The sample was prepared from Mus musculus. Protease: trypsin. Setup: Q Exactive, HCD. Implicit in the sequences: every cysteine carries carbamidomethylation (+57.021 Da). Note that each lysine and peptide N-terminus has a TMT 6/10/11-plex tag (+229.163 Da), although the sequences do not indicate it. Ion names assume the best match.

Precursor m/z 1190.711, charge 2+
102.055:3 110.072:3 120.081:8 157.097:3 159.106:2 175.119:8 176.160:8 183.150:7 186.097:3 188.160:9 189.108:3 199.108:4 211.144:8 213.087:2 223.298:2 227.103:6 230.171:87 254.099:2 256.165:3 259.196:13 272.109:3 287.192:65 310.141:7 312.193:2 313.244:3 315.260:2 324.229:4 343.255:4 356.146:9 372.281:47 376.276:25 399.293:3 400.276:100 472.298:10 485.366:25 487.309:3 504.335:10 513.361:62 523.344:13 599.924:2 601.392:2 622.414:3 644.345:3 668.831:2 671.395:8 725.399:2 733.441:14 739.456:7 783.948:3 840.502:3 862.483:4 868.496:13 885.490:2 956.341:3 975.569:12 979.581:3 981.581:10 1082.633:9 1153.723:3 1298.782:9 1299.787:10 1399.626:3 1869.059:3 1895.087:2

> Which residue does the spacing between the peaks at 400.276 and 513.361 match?
A difference of 113.085 is observed; it matches leucine or isoleucine (L/I), residue mass 113.084.

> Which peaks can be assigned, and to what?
{"504.335": "y2+ +KQ", "733.441": "y4+ +TQ", "862.483": "y5+ +E", "975.569": "y6+ +L", "1298.782": "y9+ +PLI", "287.192": "b1+ +G", "400.276": "b2+ +L", "513.361": "b3+ +L", "739.456": "b5+ +PE", "868.496": "b6+ +E", "981.581": "b7+ +L", "1082.633": "b8+ +T", "487.309": "y2-NH3+", "259.196": "a1+", "372.281": "a2+", "485.366": "a3+", "840.502": "a6+", "183.150": "LP-CO internal", "199.108": "TP internal", "211.144": "LP internal", "227.103": "PE internal", "312.193": "LTP internal", "324.229": "LLP internal", "356.146": "PEE internal", "102.055": "E immonium", "230.171": "intact tag", "1299.787": "y9+ isotope"}

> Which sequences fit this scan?
* GLLPEELTPLILETQKQ (0.99)